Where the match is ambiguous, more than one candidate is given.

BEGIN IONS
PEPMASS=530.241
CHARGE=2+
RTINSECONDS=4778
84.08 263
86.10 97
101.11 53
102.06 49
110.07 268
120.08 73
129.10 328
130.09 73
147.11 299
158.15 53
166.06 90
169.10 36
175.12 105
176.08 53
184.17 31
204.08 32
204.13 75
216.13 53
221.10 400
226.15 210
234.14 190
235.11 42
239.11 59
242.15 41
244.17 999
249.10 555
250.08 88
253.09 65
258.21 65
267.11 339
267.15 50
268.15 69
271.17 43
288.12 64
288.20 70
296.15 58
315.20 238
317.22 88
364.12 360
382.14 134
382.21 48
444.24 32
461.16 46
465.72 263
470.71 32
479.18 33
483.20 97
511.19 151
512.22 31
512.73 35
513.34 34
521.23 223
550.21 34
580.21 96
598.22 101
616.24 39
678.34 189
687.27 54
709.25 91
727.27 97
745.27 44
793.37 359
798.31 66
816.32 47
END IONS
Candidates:
* EHDFSEAPK [confident, 99%]
Modifications: none | Bonds covered: 7 of 8 | Observed mass: 1058.467 Da | Order not shown by the fragments: F4-S5
Annotated peaks: 84.08 [immonium K-17], 101.11 [immonium K], 102.06 [a1], 110.07 [immonium H], 120.08 [immonium F], 129.10 [y1-18], 130.09 [y1-17], 147.11 [y1], 169.10 [AP internal], 226.15 [y2-18], 239.11 [a2], 244.17 [y2], 249.10 [b2-18], 253.09 [HD internal], 267.11 [b2], 288.12 [SEA internal], 315.20 [y3], 364.12 [b3-18], 382.14 [b3], 444.24 [y4], 465.72 [y8^2], 479.18 [DFSE internal], 511.19 [b4-18], 521.23 [precursor-18^2], 598.22 [b5-18], 616.24 [b5], 678.34 [y6], 727.27 [b6-18], 745.27 [b6], 793.37 [y7], 798.31 [b7-18], 816.32 [b7]

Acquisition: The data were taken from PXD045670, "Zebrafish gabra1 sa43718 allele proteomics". organism=Danio rerio. Conditions of this sample: material: whole brain homogenate. enzyme=trypsin. Which instrument? Q Exactive.